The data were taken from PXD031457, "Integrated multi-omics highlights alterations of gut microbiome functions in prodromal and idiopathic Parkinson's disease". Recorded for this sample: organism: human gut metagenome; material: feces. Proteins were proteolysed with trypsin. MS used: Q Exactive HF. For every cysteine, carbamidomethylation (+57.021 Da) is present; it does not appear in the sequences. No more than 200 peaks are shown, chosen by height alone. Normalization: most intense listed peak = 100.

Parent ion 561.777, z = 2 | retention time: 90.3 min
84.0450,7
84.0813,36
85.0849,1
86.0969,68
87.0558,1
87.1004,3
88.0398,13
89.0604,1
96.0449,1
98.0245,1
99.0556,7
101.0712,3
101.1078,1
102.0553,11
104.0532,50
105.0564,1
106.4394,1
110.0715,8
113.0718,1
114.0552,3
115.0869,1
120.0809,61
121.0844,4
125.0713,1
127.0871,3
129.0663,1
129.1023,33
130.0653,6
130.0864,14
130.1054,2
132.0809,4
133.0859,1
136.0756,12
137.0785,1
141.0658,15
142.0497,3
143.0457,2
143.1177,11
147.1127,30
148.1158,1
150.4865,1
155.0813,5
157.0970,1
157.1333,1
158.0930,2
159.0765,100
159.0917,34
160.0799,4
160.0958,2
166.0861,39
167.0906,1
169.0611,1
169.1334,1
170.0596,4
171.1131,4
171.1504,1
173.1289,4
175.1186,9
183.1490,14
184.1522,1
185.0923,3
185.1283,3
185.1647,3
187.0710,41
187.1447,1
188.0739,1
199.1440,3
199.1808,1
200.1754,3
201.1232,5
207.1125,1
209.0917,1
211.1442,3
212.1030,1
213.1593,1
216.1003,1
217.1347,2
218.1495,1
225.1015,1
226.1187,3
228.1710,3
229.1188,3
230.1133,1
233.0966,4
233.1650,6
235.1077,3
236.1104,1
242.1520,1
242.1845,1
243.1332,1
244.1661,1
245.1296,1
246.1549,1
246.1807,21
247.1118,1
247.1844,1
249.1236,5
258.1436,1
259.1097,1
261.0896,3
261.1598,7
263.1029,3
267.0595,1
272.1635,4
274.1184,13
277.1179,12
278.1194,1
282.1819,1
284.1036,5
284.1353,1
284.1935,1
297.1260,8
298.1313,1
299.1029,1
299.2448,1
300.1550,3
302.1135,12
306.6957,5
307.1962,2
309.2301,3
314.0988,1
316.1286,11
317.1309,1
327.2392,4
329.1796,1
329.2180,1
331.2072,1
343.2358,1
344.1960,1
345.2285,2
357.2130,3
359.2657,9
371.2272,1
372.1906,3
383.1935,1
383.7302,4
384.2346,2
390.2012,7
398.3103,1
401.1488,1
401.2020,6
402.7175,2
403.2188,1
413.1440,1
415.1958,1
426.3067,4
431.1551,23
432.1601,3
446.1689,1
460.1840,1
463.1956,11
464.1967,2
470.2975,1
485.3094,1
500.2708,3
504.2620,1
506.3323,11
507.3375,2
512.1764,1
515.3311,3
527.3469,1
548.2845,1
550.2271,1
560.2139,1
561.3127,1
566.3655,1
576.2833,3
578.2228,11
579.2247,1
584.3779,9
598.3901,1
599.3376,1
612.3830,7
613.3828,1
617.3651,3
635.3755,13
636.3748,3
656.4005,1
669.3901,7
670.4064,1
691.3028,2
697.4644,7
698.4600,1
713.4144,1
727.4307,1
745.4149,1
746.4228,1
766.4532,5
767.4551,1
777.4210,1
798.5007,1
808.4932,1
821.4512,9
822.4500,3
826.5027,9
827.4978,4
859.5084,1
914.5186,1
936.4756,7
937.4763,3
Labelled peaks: 147.11 is y1 +K, 246.18 is y2 +V, 359.27 is y3 +I, 506.33 is y4 +F, 635.38 is y5 +E, 821.45 is y6 +W, 936.48 is y7 +D, 504.26 is y8^2+ +A, 187.07 is b2 +DA, 129.10 is y1-H2O, 130.09 is y1-NH3, 228.17 is y2-H2O, 617.37 is y5-H2O, 402.72 is y6-NH3^2+, 169.06 is b2-H2O, 88.04 is a1, 159.08 is a2, 185.16 is int. IV-CO, 213.16 is int. IV, 233.17 is int. FI-CO, 249.12 is int. EF-CO, 259.11 is int. EF-H2O, 261.16 is int. FI, 274.12 is int. DW-CO, 277.12 is int. EF, 302.11 is int. DW, 316.13 is int. WE, 372.19 is int. EFI-H2O, 390.20 is int. EFI, 413.14 is int. DWE-H2O, 431.16 is int. DWE, 463.20 is int. WEF, 576.28 is int. WEFI, 578.22 is int. DWEF, 84.05 is E-H2O immonium, 84.08 is K-NH3 immonium, 86.10 is L/I immonium, 101.11 is K immonium, 102.06 is E immonium, 120.08 is F immonium, 159.09 is W immonium, 85.08 is K-NH3 immonium 13C, 87.10 is L/I immonium 13C, 121.08 is F immonium 13C, 130.11 is y1-H2O 13C, 148.12 is y1 13C, 160.08 is a2 13C, 160.10 is W immonium 13C, 188.07 is b2 13C, 247.18 is y2 13C, 278.12 is int. EF 13C, 317.13 is int. WE 13C, 403.22 is y6-NH3^2+ 13C, 432.16 is int. DWE 13C, 464.20 is int. WEF 13C, 507.34 is y4 13C, 579.22 is int. DWEF 13C, 636.37 is y5 13C, 822.45 is y6 13C, 937.48 is y7 13C
Peptide: DADWEFIVK
Confidence in the match: almost certain
Not ruled out: n/a
PTMs: none | Formula: C53H75N11O16 | Share of listed intensity explained: 61% | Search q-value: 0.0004 | Neutral mass: 1121.539 Da | Order not shown by the fragments: none